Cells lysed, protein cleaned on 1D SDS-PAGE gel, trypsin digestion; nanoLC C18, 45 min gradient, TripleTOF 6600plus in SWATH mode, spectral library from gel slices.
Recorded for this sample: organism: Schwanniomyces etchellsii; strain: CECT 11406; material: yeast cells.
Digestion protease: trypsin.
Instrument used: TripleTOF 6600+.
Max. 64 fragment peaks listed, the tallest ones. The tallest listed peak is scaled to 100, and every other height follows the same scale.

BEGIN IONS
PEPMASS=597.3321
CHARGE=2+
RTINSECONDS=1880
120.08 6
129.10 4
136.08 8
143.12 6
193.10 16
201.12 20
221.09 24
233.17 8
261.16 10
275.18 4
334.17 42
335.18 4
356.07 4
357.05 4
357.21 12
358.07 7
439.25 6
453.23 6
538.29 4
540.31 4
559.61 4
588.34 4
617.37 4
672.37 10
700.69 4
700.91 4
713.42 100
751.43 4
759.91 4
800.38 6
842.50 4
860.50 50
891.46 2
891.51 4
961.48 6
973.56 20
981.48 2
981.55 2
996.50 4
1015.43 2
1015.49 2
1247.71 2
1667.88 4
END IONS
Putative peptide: GYIFPLDLGAK
Probability: 0.90
Other candidates: none
Formula: C58H88N12O15
Calculated mass: 1192.6492 Da
Mass error: +0.4 ppm
Explained intensity: 73%
Cleavages seen: 4 of 10
Measured neutral mass: 1192.650 Da
Order not shown by the fragments: G1-Y2, P5-L8, G9-K11
What each peak is: [(713.42, "y7"), (860.50, "y8"), (334.17, "b3"), (221.09, "b2"), (973.56, "y9"), (201.12, "y2-NH3"), (193.10, "a2"), (357.21, "y7++"), (261.16, "int. IF"), (136.08, "imm Y"), (233.17, "int. IF-CO"), (120.08, "imm F"), (439.25, "int. PLDL"), (275.18, "y3")]